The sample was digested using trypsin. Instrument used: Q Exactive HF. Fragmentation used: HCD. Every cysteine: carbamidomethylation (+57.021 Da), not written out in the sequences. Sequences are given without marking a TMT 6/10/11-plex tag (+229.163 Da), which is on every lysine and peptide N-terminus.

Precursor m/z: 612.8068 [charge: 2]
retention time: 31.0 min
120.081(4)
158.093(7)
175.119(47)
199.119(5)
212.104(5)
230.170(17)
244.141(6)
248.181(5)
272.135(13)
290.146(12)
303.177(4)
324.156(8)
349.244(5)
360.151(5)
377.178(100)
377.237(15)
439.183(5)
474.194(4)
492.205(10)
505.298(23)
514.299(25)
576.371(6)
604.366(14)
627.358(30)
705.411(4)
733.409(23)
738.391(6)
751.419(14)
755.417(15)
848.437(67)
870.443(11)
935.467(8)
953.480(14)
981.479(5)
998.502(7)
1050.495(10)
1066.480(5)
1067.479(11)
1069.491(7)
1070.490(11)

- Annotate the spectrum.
  120.081 -> F immonium, 158.093 -> y1-NH3, 175.119 -> y1, 230.170 -> cleaved tag, 272.135 -> y2-H2O, 290.146 -> y2, 349.244 -> a1, 360.151 -> y3-NH3, 377.178 -> y3, 377.237 -> b1, 474.194 -> y4-H2O, 492.205 -> y4, 505.298 -> b2, 576.371 -> a3, 604.366 -> b3, 705.411 -> a4, 733.409 -> b4, 848.437 -> b5, 935.467 -> b6, 1050.495 -> b7

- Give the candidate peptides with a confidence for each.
  FQVEN[Deamidated]SN[Deamidated]R
Est. probability: 99%

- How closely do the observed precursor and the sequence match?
  Expected m/z 612.8065; deviation +0.4 ppm.

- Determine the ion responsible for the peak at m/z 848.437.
  m/z 848.437 is identified as b5, representing the first 5 residues (FQVEN), charge 1+.

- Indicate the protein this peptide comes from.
  Murinoglobulin-1 (Mug1, P28665), residues 1292 to 1299; it is shared, with other genes numbering 2.